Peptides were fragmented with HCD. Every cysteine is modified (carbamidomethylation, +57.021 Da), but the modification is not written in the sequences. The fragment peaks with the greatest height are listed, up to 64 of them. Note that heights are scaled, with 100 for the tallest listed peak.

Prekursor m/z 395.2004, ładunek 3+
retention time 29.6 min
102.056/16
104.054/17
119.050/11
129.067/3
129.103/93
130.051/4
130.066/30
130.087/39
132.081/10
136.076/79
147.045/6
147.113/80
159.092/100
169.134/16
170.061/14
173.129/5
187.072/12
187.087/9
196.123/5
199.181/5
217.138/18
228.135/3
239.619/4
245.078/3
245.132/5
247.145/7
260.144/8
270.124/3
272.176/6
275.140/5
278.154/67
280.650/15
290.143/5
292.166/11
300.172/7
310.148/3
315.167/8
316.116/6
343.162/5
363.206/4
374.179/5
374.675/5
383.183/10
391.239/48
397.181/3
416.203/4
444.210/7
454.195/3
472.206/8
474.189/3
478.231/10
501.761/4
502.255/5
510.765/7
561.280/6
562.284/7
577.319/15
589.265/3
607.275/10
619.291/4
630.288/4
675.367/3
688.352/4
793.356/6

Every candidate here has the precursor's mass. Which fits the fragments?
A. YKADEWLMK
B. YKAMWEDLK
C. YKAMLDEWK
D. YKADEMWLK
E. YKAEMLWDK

YKADEWLMK, choice A. How many b and y ions match? 13 for A, 4 for B, 4 for C, 8 for D and 4 for E.

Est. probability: 99%
What each peak is: immonium E at 102.056, immonium M at 104.054, y1-H2O at 129.103, y1-NH3 at 130.087, immonium Y at 136.076, y1 at 147.113, immonium W at 159.092, internal-AD at 187.072, y3++ at 196.123, internal-LM-CO at 217.138, b4++ at 239.619, internal-DE at 245.078, internal-LM at 245.132, y2-H2O at 260.144, internal-WL-CO at 272.176, b2-NH3 at 275.140, y2 at 278.154, y4-NH3++ at 280.650, b2 at 292.166, internal-WL at 300.172, internal-KAD at 315.167, internal-ADE at 316.116, b3 at 363.206, y3 at 391.239, b6++ at 397.181, internal-KADE at 444.210, b4 at 478.231, y8-H2O++ at 501.761, y8-NH3++ at 502.255, y8++ at 510.765, y4 at 577.319, b5-H2O at 589.265, b5 at 607.275, y5-H2O at 688.352, b6 at 793.356